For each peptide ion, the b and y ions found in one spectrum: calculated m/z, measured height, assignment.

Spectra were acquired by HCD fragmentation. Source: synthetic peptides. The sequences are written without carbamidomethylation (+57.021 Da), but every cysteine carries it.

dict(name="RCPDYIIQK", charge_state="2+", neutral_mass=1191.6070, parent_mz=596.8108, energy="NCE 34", masses=np.array([147.113, 275.171, 317.139, 346.645, 388.255, 403.187, 501.340, 523.758, 529.219, 664.403, 692.282, 805.366, 876.483, 918.450, 1036.513, 1046.509]), heights=np.array([27, 17, 3, 2, 12, 4, 2, 1, 40, 5, 65, 100, 2, 63, 1, 24]), assignment=["y1", "y2", "b2", "b5 2+", "y3", "b6 2+", "y4", "b8 2+", "b4", "y5", "b5", "b6", "y7", "b7", "y8", "b8"])

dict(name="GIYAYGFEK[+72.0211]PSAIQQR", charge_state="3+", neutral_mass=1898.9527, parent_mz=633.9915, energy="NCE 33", masses=np.array([171.113, 175.119, 303.178, 334.176, 400.225, 405.213, 431.236, 500.283, 544.320, 568.277, 615.357, 702.389, 772.366, 799.442, 901.409, 999.558, 1101.525, 1128.601, 1275.669, 1332.691, 1495.754]), heights=np.array([6, 7, 2, 14, 15, 7, 9, 4, 10, 1, 12, 19, 1, 100, 1, 7, 1, 6, 1, 3, 1]), assignment=["b2", "y1", "y2", "b3", "y7 2+", "b4", "y3", "y8 2+", "y4", "b5", "y5", "y6", "b7", "y7", "b8", "y8", "b9", "y9", "y10", "y11", "y12"])

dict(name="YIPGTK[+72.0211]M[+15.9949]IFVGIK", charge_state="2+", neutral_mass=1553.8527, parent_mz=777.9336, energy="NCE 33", masses=np.array([147.113, 260.197, 277.155, 317.218, 416.287, 431.229, 512.299, 562.823, 563.355, 639.860, 676.439, 823.475, 1023.591, 1124.638, 1181.660, 1278.713]), heights=np.array([21, 6, 7, 25, 10, 1, 2, 2, 10, 100, 7, 7, 5, 3, 5, 22]), assignment=["y1", "y2", "b2", "y3", "y4", "b4", "y8 2+", "y9 2+", "y5", "y11 2+", "y6", "y7", "y8", "y9", "y10", "y11"])

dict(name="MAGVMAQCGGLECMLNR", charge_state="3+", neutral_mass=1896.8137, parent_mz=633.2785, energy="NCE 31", masses=np.array([175.119, 203.085, 260.106, 289.162, 347.162, 359.175, 402.246, 468.225, 490.215, 525.247, 533.286, 605.262, 693.317, 822.360, 849.342, 906.363, 963.385, 992.465, 1049.487, 1076.469, 1205.511, 1209.517, 1408.613]), heights=np.array([70, 34, 23, 41, 7, 64, 30, 12, 14, 2, 73, 10, 100, 62, 9, 2, 11, 22, 43, 4, 5, 23, 2]), assignment=["y1", "b2", "b3", "y2", "y5 2+", "b4", "y3", "y7 2+", "b5", "y9 2+", "y4", "y10 2+", "y5", "y6", "b8", "b9", "b10", "y8", "y9", "b11", "b12", "y10", "y12"])

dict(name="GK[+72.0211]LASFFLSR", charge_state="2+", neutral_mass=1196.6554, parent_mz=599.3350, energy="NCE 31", masses=np.array([175.119, 258.145, 262.151, 371.229, 375.235, 412.221, 442.266, 522.303, 669.372, 756.404, 827.441, 940.525]), heights=np.array([23, 100, 14, 16, 7, 2, 1, 10, 15, 35, 64, 73]), assignment=["y1", "b2", "y2", "b3", "y3", "b7 2+", "b4", "y4", "y5", "y6", "y7", "y8"])

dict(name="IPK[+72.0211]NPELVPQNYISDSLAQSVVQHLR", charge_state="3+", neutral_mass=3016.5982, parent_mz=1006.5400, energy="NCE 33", masses=np.array([175.119, 211.144, 288.203, 411.260, 425.262, 519.296, 525.303, 553.320, 651.856, 652.389, 720.384, 733.388, 751.398, 751.457, 833.446, 838.489, 864.483, 963.551, 966.548, 1028.035, 1037.585, 1150.669, 1237.701, 1302.705, 1352.728, 1439.760, 1465.769, 1552.844]), heights=np.array([34, 13, 14, 32, 16, 9, 28, 19, 7, 20, 5, 28, 21, 15, 5, 42, 18, 100, 39, 39, 67, 19, 27, 9, 21, 80, 7, 22]), assignment=["y1", "b2", "y2", "b3", "y3", "y9 2+", "b4", "y4", "b11 2+", "y5", "y13 2+", "b12 2+", "b6", "y6", "b14 2+", "y7", "b7", "b8", "y8", "y18 2+", "y9", "y10", "y11", "b11", "y12", "y13", "b12", "y14"])

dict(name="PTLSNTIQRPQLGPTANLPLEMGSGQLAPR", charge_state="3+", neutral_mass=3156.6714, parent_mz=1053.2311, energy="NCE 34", masses=np.array([175.119, 199.108, 272.172, 312.192, 343.209, 399.224, 614.314, 628.327, 641.373, 703.891, 728.405, 785.426, 895.481, 916.467, 952.023, 1011.558, 1045.510, 1152.118, 1158.594, 1216.147, 1236.670, 1255.646, 1272.689, 1323.213, 1349.754, 1368.730, 1406.775, 1423.751, 1480.293, 1482.773, 1530.817, 1751.911, 1903.040]), heights=np.array([13, 21, 9, 6, 4, 3, 3, 4, 5, 3, 6, 22, 4, 25, 2, 12, 21, 4, 9, 6, 5, 100, 4, 4, 3, 6, 6, 8, 4, 6, 4, 3, 3]), assignment=["y1", "b2", "y2", "b3", "y3", "b4", "b6", "y12 2+", "y6", "b13 2+", "y7", "y8", "b17 2+", "y9", "b18 2+", "b9", "y10", "y22 2+", "y11", "y23 2+", "b11", "y12", "y24 2+", "y25 2+", "b12", "y13", "b13", "y27 2+", "y28 2+", "y14", "y29 2+", "y17", "b18"])

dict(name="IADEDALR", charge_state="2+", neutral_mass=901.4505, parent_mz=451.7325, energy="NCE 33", masses=np.array([175.119, 185.128, 288.203, 300.155, 359.240, 429.198, 474.267, 544.225, 603.310, 718.337, 789.374]), heights=np.array([33, 14, 17, 5, 19, 1, 26, 1, 35, 61, 100]), assignment=["y1", "b2", "y2", "b3", "y3", "b4", "y4", "b5", "y5", "y6", "y7"])

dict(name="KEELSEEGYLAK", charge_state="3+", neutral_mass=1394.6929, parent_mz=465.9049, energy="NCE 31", masses=np.array([147.113, 218.150, 247.652, 258.145, 294.155, 331.234, 387.187, 405.206, 494.297, 500.271, 551.319, 569.785, 587.304, 589.782, 680.361, 716.346, 809.404, 845.389, 902.410, 1065.474]), heights=np.array([66, 85, 5, 22, 12, 39, 30, 10, 20, 40, 100, 1, 32, 3, 63, 33, 18, 1, 6, 3]), assignment=["y1", "y2", "y4 2+", "b2", "b5 2+", "y3", "b3", "y7 2+", "y4", "b4", "y5", "y10 2+", "b5", "b10 2+", "y6", "b6", "y7", "b7", "b8", "b9"])

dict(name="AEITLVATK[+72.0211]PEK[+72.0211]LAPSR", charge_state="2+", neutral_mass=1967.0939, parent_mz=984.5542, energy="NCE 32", masses=np.array([175.119, 201.087, 262.151, 314.171, 359.204, 415.219, 430.241, 528.303, 543.325, 585.330, 613.337, 627.371, 698.408, 743.441, 799.456, 805.456, 872.484, 969.536, 999.572, 1169.652, 1270.700, 1341.737, 1440.806, 1553.890, 1768.021, 1793.990]), heights=np.array([16, 24, 10, 19, 32, 15, 10, 15, 4, 7, 3, 8, 6, 3, 1, 1, 4, 100, 1, 23, 25, 63, 32, 8, 1, 1]), assignment=["y1", "b2", "y2", "b3", "y3", "b4", "y4", "b5", "y5", "y9 2+", "b11 2+", "b6", "b7", "y6", "b8", "b14 2+", "y7", "y8", "b9", "y9", "y10", "y11", "y12", "y13", "y15", "b16"])

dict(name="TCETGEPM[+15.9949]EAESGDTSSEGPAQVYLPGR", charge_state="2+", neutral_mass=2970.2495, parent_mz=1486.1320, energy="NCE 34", masses=np.array([175.119, 329.193, 442.277, 605.341, 704.409, 1057.579]), heights=np.array([28, 100, 36, 33, 17, 21]), assignment=["y1", "y3", "y4", "y5", "y6", "y10"])

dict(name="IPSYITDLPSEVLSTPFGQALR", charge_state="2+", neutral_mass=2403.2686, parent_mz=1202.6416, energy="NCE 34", masses=np.array([175.119, 211.144, 288.203, 298.176, 461.239, 544.320, 574.324, 751.404, 788.441, 790.398, 889.489, 903.482, 976.521, 1089.605, 1188.674, 1216.610, 1315.678, 1317.716, 1404.748, 1501.801, 1614.885, 1729.912, 1830.960, 1944.044]), heights=np.array([9, 6, 3, 8, 23, 2, 9, 2, 20, 24, 6, 3, 13, 12, 10, 3, 2, 4, 6, 100, 19, 9, 15, 3]), assignment=["y1", "b2", "y2", "b3", "b4", "y5", "b5", "y14 2+", "y7", "b7", "y8", "b8", "y9", "y10", "y11", "b11", "b12", "y12", "y13", "y14", "y15", "y16", "y17", "y18"])

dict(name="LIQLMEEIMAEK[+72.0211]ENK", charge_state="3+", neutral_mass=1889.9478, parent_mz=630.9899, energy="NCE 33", masses=np.array([147.113, 227.175, 261.156, 355.234, 590.314, 719.357, 790.394, 857.444, 921.435]), heights=np.array([94, 37, 78, 39, 36, 89, 100, 26, 73]), assignment=["y1", "b2", "y2", "b3", "y4", "y5", "y6", "b7", "y7"])